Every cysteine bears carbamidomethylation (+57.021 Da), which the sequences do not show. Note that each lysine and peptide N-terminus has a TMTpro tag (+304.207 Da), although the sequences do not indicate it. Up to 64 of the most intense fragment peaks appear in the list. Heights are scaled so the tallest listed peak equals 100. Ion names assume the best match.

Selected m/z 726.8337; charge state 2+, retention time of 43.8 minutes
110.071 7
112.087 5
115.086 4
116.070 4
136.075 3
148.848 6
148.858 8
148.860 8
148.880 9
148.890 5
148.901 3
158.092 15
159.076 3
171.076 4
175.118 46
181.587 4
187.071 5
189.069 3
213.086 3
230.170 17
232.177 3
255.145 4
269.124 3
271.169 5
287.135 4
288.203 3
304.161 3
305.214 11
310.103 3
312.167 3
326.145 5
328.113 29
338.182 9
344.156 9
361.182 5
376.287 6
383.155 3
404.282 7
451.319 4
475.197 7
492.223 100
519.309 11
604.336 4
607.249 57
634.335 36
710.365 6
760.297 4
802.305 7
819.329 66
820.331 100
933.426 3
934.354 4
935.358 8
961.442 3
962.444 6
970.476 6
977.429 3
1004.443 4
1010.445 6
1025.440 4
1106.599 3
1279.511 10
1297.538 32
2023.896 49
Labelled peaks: 492.223 (y4); 819.329 (y7); 607.249 (y5); 175.118 (y1); 634.335 (b3); 328.113 (int. DDP); 158.092 (y1-17); 305.214 (cleaved tag); 519.309 (b2); 344.156 (y3-17); 404.282 (b1); 475.197 (y4-17); 802.305 (y7-17); 376.287 (a1); 187.071 (int. GE); 112.087 (R-17 immonium); 361.182 (y3); 934.354 (y8); 287.135 (y2-17); 961.442 (b6); 213.086 (int. DP); 304.161 (y2); 159.076 (int. GE-28); 189.069 (int. MG)
Proposed sequence: VDDPDDMGER
Chance of being right: 0.99
Formula: C52[13C]7H94N14[15N]2O24S | Calculated mass: 1451.6523 Da | Mass error: +0.4 ppm | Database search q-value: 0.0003 | From protein: Microfibril-associated glycoprotein 3 (Mfap3, Q922T2) | Protein positions: 254-263 | Precursor neutral mass: 1451.653 Da | Order not shown by the fragments: P4-D5

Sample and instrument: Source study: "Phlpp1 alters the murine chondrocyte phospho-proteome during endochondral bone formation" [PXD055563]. Biological source: Mus musculus. The sample: material: chondrocytes; extract: total protein (unenriched); fraction: 01. Digestion of the proteins employed trypsin. Instrument = Orbitrap Fusion Lumos.